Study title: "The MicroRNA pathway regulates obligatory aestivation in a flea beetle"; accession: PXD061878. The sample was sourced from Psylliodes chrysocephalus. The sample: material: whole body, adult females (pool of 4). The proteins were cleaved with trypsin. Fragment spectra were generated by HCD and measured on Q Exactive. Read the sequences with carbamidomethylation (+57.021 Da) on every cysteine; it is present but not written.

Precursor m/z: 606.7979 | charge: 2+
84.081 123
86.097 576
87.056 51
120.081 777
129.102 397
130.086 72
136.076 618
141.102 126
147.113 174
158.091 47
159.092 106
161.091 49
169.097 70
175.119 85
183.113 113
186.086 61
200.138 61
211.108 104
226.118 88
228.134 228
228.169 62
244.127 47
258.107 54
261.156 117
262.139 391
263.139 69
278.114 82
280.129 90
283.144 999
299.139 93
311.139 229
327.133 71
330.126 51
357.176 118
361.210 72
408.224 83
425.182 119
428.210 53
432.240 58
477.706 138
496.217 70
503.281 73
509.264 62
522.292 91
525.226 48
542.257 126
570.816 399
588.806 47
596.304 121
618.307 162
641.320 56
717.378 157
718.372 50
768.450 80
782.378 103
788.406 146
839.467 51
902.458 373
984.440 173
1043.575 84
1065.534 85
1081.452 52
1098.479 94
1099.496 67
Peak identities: 262.139: y2 +KD | 361.210: y3 +V | 432.240: y4 +A | 503.281: y5 +A | 618.307: y6 +D | 717.378: y7 +V | 788.406: y8 +A | 902.458: y9 +N | 1065.534: y10 +Y | 311.139: b2 +FY | 425.182: b3 +N | 496.217: b4 +A | 244.127: y2-H2O | 283.144: a2 | 158.091: int. NA-CO | 186.086: int. NA | 228.169: int. VK | 258.107: int. DAA | 278.114: int. YN | 357.176: int. AVDA | 84.081: immonium K-NH3 | 87.056: immonium N | 120.081: immonium F | 136.076: immonium Y
Sequence: FYNAVDAAVKD, probability 0.99
PTMs: none
Molecular formula: C55H81N13O18
Calculated monoisotopic mass: 1211.5823 Da
Mass error: -0.8 ppm
Explained intensity: 51%
Backbone bonds with an ion: 9 of 10
Protein's organism: Psylliodes chrysocephalus
Precursor neutral mass: 1211.581 Da
Residues the ladder does not order: K10-D11